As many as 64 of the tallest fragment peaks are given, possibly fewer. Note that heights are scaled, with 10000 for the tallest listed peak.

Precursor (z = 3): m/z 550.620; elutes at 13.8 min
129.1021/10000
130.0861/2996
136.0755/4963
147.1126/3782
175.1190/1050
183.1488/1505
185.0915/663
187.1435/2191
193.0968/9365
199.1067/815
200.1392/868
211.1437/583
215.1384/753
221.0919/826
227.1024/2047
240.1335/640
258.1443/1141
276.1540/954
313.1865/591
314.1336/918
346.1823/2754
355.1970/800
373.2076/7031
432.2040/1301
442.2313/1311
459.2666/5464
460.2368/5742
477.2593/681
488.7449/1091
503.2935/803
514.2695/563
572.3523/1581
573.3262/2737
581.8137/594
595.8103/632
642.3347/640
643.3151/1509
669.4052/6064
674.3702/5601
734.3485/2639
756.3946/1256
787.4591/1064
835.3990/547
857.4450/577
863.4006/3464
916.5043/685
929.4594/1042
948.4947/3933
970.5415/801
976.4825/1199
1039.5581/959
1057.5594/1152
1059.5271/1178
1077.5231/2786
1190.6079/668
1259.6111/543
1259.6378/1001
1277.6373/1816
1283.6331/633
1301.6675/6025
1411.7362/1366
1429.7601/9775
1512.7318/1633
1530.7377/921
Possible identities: {"GYKNRDEITISPEK": 0.99}
Mods: none; Theoretical neutral mass: 1648.8420 Da; Cleavages seen: 10 of 13; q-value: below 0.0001; Source protein: Acireductone dioxygenase (ADI1, A0A8S8ZF69); Neutral mass: 1648.838 Da
Assignments:
129.1021/10000 y1-H2O
130.0861/2996 y1-NH3
136.0755/4963 immonium Y
147.1126/3782 y1
175.1190/1050 ?
183.1488/1505 ?
185.0915/663 internal-SP
187.1435/2191 internal-IT-CO
193.0968/9365 a2
199.1067/815 internal-PE-CO
200.1392/868 ?
211.1437/583 ?
215.1384/753 internal-IT
221.0919/826 b2
227.1024/2047 internal-PE
240.1335/640 ?
258.1443/1141 y2-H2O
276.1540/954 y2
313.1865/591 ?
314.1336/918 internal-SPE
346.1823/2754 ?
355.1970/800 y3-H2O
373.2076/7031 y3
432.2040/1301 b7^2
442.2313/1311 y4-H2O
459.2666/5464 ?
460.2368/5742 y4
477.2593/681 y12^3
488.7449/1091 b8^2
503.2935/803 ?
514.2695/563 internal-KNRD
572.3523/1581 ?
573.3262/2737 y5
581.8137/594 ?
595.8103/632 b10^2
642.3347/640 y11-H2O^2
643.3151/1509 ?
669.4052/6064 ?
674.3702/5601 y6
734.3485/2639 b6
756.3946/1256 ?
787.4591/1064 y7
835.3990/547 a7
857.4450/577 ?
863.4006/3464 b7
916.5043/685 y8
929.4594/1042 ?
948.4947/3933 ?
970.5415/801 ?
976.4825/1199 b8
1039.5581/959 ?
1057.5594/1152 ?
1059.5271/1178 b9-H2O
1077.5231/2786 b9
1190.6079/668 b10
1259.6111/543 ?
1259.6378/1001 b11-H2O
1277.6373/1816 b11
1283.6331/633 ?
1301.6675/6025 y11
1411.7362/1366 y12-H2O
1429.7601/9775 y12
1512.7318/1633 ?
1530.7377/921 ?

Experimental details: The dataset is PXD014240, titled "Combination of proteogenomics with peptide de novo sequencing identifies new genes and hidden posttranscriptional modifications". Source organism: Sordaria macrospora. Sample conditions: strain: R19027 (wild type); genotype: wild type; genome: PRJNA391581; material: mycelium; time: 7 days; medium: BMM liquid medium; method: trypsin digestion, pH 8. Cleavage enzyme: trypsin.